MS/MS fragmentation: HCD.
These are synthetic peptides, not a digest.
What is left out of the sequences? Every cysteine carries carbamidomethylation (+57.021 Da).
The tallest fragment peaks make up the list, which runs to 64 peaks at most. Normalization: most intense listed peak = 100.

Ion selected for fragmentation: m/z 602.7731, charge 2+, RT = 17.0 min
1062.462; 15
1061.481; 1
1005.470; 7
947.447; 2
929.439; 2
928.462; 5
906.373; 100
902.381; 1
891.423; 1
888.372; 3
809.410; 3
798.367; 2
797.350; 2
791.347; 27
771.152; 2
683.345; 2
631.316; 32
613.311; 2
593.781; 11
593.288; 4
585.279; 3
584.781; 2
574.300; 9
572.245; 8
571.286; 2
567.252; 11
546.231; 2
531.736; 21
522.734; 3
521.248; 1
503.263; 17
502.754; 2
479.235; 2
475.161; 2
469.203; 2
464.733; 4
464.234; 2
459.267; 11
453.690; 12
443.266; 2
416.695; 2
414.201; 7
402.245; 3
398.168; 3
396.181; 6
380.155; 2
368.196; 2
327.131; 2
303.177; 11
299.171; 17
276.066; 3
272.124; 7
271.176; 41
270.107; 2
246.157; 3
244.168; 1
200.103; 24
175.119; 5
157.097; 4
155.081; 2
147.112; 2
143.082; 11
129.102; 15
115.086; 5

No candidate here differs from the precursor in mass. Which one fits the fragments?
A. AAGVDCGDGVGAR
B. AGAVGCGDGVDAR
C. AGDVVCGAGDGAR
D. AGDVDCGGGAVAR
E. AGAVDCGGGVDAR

A.

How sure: 0.99
What each peak is: y1 = 175.119, y2 = 246.157, y3 = 303.177, y4 = 402.245, y5 = 459.267, y6 = 574.300, y7 = 631.316, y8 = 791.347, y8 2+ = 396.181, y9 = 906.373, y9 2+ = 453.690, y11 = 1062.462, y11 2+ = 531.736, y12 2+ = 567.252, b2 = 143.082, b3 = 200.103, b4 = 299.171, b5 = 414.201, y7-H2O = 613.311, y11-H2O 2+ = 522.734, a2 = 115.086, a4 = 271.176, internal-GV-CO = 129.102, internal-GV = 157.097, internal-GVD = 272.124, internal-DC = 276.066